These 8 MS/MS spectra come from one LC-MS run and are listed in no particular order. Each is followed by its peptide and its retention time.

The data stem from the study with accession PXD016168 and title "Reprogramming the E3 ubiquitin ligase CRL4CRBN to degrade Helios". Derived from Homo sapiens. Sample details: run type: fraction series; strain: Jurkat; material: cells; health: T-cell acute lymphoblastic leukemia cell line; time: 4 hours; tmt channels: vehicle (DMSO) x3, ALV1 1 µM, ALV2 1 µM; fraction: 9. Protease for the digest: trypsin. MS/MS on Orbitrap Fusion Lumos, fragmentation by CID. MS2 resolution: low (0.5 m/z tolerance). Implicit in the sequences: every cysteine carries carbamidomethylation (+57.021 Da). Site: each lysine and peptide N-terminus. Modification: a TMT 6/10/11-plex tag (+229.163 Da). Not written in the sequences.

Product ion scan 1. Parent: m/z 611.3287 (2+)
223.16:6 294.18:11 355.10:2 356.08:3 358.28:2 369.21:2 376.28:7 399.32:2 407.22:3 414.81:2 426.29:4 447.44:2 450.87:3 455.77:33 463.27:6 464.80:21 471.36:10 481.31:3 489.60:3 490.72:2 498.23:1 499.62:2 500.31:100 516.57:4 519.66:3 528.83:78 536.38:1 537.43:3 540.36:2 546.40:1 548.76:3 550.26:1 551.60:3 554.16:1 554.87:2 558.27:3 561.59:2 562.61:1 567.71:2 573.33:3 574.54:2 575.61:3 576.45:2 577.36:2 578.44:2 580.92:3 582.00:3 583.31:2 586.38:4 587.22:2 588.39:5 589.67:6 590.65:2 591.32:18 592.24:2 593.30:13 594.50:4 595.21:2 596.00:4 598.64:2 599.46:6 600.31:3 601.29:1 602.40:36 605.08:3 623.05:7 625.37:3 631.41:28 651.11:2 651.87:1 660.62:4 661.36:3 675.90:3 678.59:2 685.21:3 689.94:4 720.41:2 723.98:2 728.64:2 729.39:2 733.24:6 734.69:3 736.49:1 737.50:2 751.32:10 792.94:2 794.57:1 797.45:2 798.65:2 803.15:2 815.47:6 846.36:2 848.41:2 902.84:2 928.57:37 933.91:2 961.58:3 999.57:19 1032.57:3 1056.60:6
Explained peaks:
* 223.16 = y2
* 294.18 = y3
* 407.22 = y4
* 591.32 = y6
* 751.32 = y7
* 471.36 = b2
* 631.41 = b3
* 815.47 = b5
* 928.57 = b6
* 999.57 = b7
* 1056.60 = b8
* 573.33 = y6-H2O
* 797.45 = b5-H2O
* 602.40 = precursor-H2O++
* 592.24 = y6 M+1
Potential peptides:
* QICPSLAGF: confident, 99%
Elution time: 149.0 minutes

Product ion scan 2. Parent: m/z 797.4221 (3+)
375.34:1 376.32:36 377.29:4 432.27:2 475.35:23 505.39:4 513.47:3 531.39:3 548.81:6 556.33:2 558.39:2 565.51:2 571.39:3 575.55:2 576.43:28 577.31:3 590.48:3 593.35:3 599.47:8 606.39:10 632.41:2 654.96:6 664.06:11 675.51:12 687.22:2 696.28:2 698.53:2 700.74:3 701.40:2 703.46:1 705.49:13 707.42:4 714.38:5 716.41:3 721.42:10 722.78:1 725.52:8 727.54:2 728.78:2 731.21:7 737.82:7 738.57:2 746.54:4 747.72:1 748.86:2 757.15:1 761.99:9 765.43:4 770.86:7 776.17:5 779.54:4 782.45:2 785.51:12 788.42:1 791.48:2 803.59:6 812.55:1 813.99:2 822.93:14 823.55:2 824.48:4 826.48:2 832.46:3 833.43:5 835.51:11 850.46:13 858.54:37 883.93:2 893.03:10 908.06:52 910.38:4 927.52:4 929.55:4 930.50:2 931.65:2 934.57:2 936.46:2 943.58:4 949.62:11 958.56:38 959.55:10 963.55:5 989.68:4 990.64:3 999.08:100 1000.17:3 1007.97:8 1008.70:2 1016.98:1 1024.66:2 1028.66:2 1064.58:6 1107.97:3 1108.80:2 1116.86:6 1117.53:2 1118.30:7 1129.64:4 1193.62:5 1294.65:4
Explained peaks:
* 376.32 = y1
* 505.39 = y2
* 606.39 = y3
* 721.42 = y4
* 850.46 = y5
* 963.55 = y6
* 1064.58 = y7
* 1193.62 = y8
* 1294.65 = y9
* 716.41 = y10++
* 513.47 = b3
* 725.52 = b5
* 548.81 = b8++
* 599.47 = b9++
* 664.06 = b10++
* 714.38 = b11++
* 835.51 = b13++
* 893.03 = b14++
* 943.58 = b15++
* 1007.97 = b16++
* 832.46 = y5-H2O
* 705.49 = b11-H2O++
* 761.99 = b12-H2O++
* 999.08 = b16-H2O++
* 377.29 = y1 M+1
Potential peptides:
* GLLPDSFHTETLEDTEK: confident, 99%
Elution time: 116.7 minutes

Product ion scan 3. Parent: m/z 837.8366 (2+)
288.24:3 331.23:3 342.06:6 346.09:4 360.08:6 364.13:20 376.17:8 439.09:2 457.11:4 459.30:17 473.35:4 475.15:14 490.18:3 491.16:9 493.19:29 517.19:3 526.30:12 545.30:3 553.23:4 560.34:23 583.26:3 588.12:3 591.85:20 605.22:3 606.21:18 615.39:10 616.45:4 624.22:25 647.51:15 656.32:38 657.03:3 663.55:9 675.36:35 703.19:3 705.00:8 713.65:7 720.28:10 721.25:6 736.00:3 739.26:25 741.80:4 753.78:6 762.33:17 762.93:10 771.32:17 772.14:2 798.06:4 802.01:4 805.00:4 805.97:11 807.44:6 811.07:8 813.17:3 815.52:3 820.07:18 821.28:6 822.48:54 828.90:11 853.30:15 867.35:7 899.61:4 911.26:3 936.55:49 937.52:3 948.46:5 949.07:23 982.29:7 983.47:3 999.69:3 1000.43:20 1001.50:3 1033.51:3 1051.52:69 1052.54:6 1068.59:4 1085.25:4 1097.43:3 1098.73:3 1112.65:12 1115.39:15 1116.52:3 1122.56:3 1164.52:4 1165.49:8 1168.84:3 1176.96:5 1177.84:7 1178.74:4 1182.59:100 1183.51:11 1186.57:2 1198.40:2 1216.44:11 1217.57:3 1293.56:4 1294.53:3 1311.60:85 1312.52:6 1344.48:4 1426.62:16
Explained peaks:
* 364.13 = y3
* 493.19 = y4
* 624.22 = y5
* 739.26 = y6
* 853.30 = y7
* 1000.43 = y8
* 1115.39 = y9
* 1216.44 = y10
* 1344.48 = y11
* 331.23 = b1
* 459.30 = b2
* 560.34 = b3
* 675.36 = b4
* 822.48 = b5
* 936.55 = b6
* 1051.52 = b7
* 1182.59 = b8
* 1311.60 = b9
* 1426.62 = b10
* 346.09 = y3-H2O
* 475.15 = y4-H2O
* 606.21 = y5-H2O
* 982.29 = y8-H2O
* 1097.43 = y9-H2O
* 1198.40 = y10-H2O
* 1033.51 = b7-H2O
* 1164.52 = b8-H2O
* 1165.49 = b8-NH3
* 1293.56 = b9-H2O
* 828.90 = precursor-H2O++
* 937.52 = b6 M+1
* 983.47 = y8-H2O M+1
* 1001.50 = y8 M+1
* 1052.54 = b7 M+1
* 1116.52 = y9 M+1
* 1183.51 = b8 M+1
* 1217.57 = y10 M+1
* 1312.52 = b9 M+1
Potential peptides:
* TQTDFNDMEDDD: confident, 99%
Elution time: 47.6 minutes

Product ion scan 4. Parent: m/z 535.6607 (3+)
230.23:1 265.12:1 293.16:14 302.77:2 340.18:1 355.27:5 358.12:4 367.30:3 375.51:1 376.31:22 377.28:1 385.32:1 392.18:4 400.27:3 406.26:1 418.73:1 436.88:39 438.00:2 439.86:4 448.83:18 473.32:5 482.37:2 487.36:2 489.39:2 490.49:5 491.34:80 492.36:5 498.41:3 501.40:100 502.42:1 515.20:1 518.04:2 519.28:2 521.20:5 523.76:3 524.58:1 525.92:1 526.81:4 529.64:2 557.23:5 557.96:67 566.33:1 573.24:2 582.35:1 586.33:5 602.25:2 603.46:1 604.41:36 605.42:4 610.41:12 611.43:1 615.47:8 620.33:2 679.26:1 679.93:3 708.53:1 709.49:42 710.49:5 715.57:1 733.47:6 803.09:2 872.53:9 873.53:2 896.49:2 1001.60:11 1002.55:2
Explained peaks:
* 376.31 = y1
* 491.34 = y2
* 604.41 = y3
* 733.47 = y4
* 367.30 = y4++
* 448.83 = y5++
* 498.41 = y6++
* 400.27 = b2
* 610.41 = b4
* 709.49 = b5
* 355.27 = b5++
* 872.53 = b6
* 436.88 = b6++
* 1001.60 = b7
* 501.40 = b7++
* 557.96 = b8++
* 615.47 = b9++
* 473.32 = y2-H2O
* 586.33 = y3-H2O
* 439.86 = y5-H2O++
* 377.28 = y1 M+1
* 605.42 = y3 M+1
* 611.43 = b4 M+1
* 710.49 = b5 M+1
* 873.53 = b6 M+1
* 1002.55 = b7 M+1
Potential peptides:
* GIPIVYELDK: confident, 99%
Elution time: 164.0 minutes

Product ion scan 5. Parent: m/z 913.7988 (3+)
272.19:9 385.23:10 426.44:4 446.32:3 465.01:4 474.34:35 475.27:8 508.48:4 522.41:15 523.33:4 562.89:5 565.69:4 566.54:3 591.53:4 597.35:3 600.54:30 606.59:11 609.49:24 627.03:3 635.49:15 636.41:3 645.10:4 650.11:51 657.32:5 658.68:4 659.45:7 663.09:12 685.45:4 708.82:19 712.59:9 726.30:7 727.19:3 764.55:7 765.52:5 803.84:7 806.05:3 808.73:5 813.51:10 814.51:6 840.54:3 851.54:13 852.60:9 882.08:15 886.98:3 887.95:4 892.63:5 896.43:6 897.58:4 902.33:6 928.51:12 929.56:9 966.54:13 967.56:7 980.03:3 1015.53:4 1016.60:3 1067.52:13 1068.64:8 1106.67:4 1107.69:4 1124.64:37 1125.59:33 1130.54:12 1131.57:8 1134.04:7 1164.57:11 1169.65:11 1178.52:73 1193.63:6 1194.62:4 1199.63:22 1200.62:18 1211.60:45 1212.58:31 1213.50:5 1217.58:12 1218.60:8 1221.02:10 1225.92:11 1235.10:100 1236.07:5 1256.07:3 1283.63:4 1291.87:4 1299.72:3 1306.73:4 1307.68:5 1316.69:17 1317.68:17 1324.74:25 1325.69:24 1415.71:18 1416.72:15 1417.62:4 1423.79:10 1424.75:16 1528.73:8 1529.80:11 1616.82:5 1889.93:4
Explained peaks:
* 272.19 = y2
* 385.23 = y3
* 522.41 = y4
* 635.49 = y5
* 764.55 = y6
* 851.54 = y7
* 426.44 = y7++
* 966.54 = y8
* 1067.52 = y9
* 1124.64 = y10
* 562.89 = y10++
* 1211.60 = y11
* 606.59 = y11++
* 1324.74 = y12
* 663.09 = y12++
* 1423.79 = y13
* 712.59 = y13++
* 474.34 = b2
* 685.45 = b4
* 813.51 = b5
* 928.51 = b6
* 1015.53 = b7
* 1130.54 = b8
* 1217.58 = b9
* 609.49 = b9++
* 1316.69 = b10
* 1415.71 = b11
* 708.82 = b11++
* 1528.73 = b12
* 1178.52 = b20++
* 1235.10 = b21++
* 1106.67 = y10-H2O
* 1107.69 = y10-NH3
* 1193.63 = y11-H2O
* 597.35 = y11-H2O++
* 1306.73 = y12-H2O
* 1307.68 = y12-NH3
* 1199.63 = b9-H2O
* 1299.72 = b10-NH3
* 1225.92 = b21-H2O++
* 446.32 = a2
* 475.27 = b2 M+1
* 523.33 = y4 M+1
* 636.41 = y5 M+1
* 814.51 = b5 M+1
* 852.60 = y7 M+1
* 929.56 = b6 M+1
* 967.56 = y8 M+1
* 1068.64 = y9 M+1
* 1125.59 = y10 M+1
* 1131.57 = b8 M+1
* 1212.58 = y11 M+1
* 1218.60 = b9 M+1
* 1317.68 = b10 M+1
* 1325.69 = y12 M+1
* 1416.72 = b11 M+1
Potential peptides:
* PFPNQDSDSVVLSGTDSELHIPR: confident, 99%
Elution time: 132.7 minutes

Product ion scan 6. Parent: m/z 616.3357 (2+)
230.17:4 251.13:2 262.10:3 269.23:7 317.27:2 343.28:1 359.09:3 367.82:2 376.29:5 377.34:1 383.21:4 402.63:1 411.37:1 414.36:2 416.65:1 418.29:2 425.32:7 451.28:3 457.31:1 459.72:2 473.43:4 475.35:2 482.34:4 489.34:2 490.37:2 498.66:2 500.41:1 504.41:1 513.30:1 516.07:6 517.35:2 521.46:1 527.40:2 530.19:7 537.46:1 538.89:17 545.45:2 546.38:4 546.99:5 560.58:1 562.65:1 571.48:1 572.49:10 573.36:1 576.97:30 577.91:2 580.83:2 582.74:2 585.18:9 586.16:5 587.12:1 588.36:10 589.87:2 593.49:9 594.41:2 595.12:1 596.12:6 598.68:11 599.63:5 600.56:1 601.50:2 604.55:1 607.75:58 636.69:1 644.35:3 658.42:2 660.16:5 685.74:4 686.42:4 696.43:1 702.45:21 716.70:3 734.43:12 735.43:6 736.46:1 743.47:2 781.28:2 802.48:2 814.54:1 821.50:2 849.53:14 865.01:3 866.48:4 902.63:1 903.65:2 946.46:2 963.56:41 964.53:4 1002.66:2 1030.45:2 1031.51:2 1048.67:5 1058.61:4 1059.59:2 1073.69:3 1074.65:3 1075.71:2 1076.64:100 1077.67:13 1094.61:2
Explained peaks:
* 269.23 = y2
* 383.21 = y3
* 644.35 = y5
* 475.35 = b3
* 588.36 = b4
* 702.45 = b5
* 849.53 = b6
* 963.56 = b7
* 1076.64 = b8
* 1058.61 = b8-H2O
* 1048.67 = a8
* 607.75 = precursor-H2O++
* 964.53 = b7 M+1
* 1077.67 = b8 M+1
Potential peptides:
* STGLNFNLH: confident, 99%
Elution time: 74.8 minutes

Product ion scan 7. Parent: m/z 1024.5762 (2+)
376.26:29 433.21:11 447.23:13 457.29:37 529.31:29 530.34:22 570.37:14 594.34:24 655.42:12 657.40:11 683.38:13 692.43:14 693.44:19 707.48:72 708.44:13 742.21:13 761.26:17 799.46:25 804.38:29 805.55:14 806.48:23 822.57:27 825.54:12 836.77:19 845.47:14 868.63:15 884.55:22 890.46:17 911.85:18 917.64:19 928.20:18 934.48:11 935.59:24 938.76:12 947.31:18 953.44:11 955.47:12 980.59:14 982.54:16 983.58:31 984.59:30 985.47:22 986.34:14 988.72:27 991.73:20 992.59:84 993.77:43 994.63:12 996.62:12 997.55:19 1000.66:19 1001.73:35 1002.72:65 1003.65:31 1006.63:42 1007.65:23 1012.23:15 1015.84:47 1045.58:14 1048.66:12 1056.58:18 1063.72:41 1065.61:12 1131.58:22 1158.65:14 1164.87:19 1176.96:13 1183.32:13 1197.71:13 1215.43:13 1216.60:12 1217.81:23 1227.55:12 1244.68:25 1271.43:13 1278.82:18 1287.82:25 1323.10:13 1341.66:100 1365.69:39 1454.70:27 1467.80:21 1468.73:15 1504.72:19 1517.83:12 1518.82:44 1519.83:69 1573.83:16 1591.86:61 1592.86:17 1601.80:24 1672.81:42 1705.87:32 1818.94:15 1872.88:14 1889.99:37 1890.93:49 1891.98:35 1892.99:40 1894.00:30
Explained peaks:
* 376.26 = y1
* 447.23 = y2
* 594.34 = y3
* 707.48 = y4
* 822.57 = y5
* 935.59 = y6
* 992.59 = y7
* 1063.72 = y8
* 1278.82 = y10
* 1365.69 = y11
* 1591.86 = y13
* 1705.87 = y14
* 457.29 = b2
* 683.38 = b4
* 884.55 = b6
* 1056.58 = b8
* 1341.66 = b11
* 1454.70 = b12
* 1601.80 = b13
* 1672.81 = b14
* 1045.58 = y8-H2O
* 655.42 = a4
* 1573.83 = y13-H2O or a13
* 1015.84 = precursor-H2O++
* 708.44 = y4 M+1
* 993.77 = y7 M+1
* 1592.86 = y13 M+1
Potential peptides:
* LNPESNTAGLDIFAK: confident, 99%
Elution time: 164.8 minutes

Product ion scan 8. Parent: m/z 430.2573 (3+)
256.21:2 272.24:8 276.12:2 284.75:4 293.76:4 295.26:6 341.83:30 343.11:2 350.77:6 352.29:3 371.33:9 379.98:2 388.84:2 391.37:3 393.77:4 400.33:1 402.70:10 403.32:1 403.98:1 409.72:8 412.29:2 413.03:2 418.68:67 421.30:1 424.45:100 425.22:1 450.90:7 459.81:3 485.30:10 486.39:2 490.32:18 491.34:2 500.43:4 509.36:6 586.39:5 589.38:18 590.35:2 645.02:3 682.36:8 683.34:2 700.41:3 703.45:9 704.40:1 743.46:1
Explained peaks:
* 272.24 = y2
* 371.33 = y3
* 485.30 = y4
* 586.39 = y5
* 293.76 = y5++
* 700.41 = y6
* 350.77 = y6++
* 490.32 = b2
* 589.38 = b3
* 703.45 = b4
* 352.29 = b4++
* 402.70 = b5++
* 459.81 = b6++
* 509.36 = b7++
* 682.36 = y6-H2O
* 341.83 = y6-H2O++
* 393.77 = b5-H2O++
* 424.45 = precursor-H2O+++
* 486.39 = y4 M+1
* 491.34 = b2 M+1
* 590.35 = b3 M+1
* 704.40 = b4 M+1
Potential peptides:
* FIVNTNVPR: confident, 99%
Elution time: 80.7 minutes